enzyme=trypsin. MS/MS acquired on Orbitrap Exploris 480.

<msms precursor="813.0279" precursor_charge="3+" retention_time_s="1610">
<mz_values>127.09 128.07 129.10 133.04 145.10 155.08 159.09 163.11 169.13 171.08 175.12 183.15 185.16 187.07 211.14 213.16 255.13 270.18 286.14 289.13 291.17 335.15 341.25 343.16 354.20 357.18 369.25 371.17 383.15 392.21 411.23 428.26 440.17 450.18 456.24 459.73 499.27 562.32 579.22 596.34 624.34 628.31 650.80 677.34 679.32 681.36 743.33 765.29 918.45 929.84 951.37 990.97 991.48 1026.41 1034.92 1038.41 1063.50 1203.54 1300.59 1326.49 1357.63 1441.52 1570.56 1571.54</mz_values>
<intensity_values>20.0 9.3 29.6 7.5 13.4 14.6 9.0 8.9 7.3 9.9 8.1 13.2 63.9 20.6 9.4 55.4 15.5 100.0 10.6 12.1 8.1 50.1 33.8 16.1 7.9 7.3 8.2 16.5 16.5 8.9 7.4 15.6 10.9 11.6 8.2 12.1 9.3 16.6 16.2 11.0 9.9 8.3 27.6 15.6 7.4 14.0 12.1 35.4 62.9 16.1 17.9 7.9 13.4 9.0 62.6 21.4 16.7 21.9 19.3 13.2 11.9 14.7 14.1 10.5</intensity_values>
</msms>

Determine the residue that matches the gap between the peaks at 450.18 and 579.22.
That is a gap of 129.04, so it matches glutamate (E) (residue mass 129.04).

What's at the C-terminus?
R, that is, arginine.

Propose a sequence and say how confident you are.
  VLGVPLC(cam)KEDC(cam)QSWWEDC(cam)R: 0.99

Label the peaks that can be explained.
175.12 is y1+ +R, 335.15 is y2+ +C(cam), 450.18 is y3+ +D, 579.22 is y4+ +E, 765.29 is y5+ +W, 383.15 is y5++, 951.37 is y6+ +W, 1038.41 is y7+ +S, 1326.49 is y9+ +C(cam)Q, 1441.52 is y10+ +D, 1570.56 is y11+ +E, 929.84 is y13++ +C(cam)K, 1034.92 is y15++ +PL, 213.16 is b2+ +VL, 270.18 is b3+ +G, 369.25 is b4+ +V, 1026.41 is y15-NH3++, 185.16 is a2+, 341.25 is a4+, 183.15 is internal PL-CO, 211.14 is internal PL, 289.13 is internal C(cam)K, 371.17 is internal PLC(cam), 499.27 is internal PLC(cam)K, 628.31 is internal PLC(cam)KE, 743.33 is internal PLC(cam)KED, 133.04 is C(cam) immonium, 159.09 is W immonium

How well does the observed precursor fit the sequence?
Error in ppm: -1.7 (calculated m/z 813.0293).

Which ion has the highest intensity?
The peak at m/z 270.18 is assigned to b3+, which represents the first 3 residues (VLG), charge 1+.